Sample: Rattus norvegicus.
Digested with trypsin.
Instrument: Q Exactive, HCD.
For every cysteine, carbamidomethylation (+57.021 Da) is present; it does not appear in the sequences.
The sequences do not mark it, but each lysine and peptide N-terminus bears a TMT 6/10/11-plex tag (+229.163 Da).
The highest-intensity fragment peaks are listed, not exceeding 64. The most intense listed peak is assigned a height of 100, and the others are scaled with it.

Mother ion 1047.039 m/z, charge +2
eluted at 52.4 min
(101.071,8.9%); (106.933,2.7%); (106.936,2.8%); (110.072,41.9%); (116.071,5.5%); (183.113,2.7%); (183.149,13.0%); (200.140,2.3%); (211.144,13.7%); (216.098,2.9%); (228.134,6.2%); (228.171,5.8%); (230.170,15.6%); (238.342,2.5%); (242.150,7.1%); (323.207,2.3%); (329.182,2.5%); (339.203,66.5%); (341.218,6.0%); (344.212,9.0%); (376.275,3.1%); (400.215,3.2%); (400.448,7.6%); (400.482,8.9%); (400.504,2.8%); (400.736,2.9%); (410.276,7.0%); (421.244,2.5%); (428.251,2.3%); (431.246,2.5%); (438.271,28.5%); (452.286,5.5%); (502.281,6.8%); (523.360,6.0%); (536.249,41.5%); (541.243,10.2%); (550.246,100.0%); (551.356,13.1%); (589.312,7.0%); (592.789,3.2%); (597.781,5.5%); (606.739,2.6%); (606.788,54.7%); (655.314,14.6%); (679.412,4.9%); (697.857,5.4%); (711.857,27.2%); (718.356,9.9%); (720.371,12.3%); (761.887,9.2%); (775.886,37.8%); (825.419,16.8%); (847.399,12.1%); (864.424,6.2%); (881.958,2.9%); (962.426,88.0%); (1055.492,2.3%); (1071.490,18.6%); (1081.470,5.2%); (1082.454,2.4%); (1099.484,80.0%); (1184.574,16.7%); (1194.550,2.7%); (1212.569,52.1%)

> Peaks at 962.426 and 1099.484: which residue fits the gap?
Observed 137.058, residue mass 137.059, matched to histidine (H).

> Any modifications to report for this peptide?
No modifications to list.

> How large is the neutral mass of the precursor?
Evaluating 2 × (m/z − 1.00728) gives 2092.063 Da.

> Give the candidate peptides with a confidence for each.
NSASEEDHLPLQVLQSP (firm)

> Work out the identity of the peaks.
y1 at 116.071 | b1 at 344.212 | b2 at 431.246 | b3 at 502.281 | b4 at 589.312 | b5 at 718.356 | b6 at 847.399 | b7 at 962.426 | b8 at 1099.484 | b8++ at 550.246 | b9 at 1212.569 | b9++ at 606.788 | b10++ at 655.314 | b11++ at 711.857 | b12++ at 775.886 | b13++ at 825.419 | b14++ at 881.958 | b8-H2O at 1081.470 | b8-NH3 at 1082.454 | b8-H2O++ at 541.243 | b9-H2O at 1194.550 | b9-H2O++ at 597.781 | a8 at 1071.490 | a9 at 1184.574 | LP-CO internal at 183.149 | QV-CO internal at 200.140 | LP internal at 211.144 | QS internal at 216.098 | QV internal at 228.134 | LQ internal at 242.150 | LQS internal at 329.182 | PLQ internal at 339.203 | LQV internal at 341.218 | VLQS internal at 428.251 | PLQV internal at 438.271 | LPLQ internal at 452.286 | PLQVL internal at 551.356 | PLQVLQ internal at 679.412 | Q immonium at 101.071 | H immonium at 110.072 | cleaved tag at 230.170

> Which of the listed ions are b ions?
b1, b2, b3, b4, b5, b6, b7, b8, b9, b10, b11, b12, b13 and b14.

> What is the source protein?
Transient receptor potential cation channel subfamily V member 2 (Trpv2, Q9WUD2), residues 745 to 761.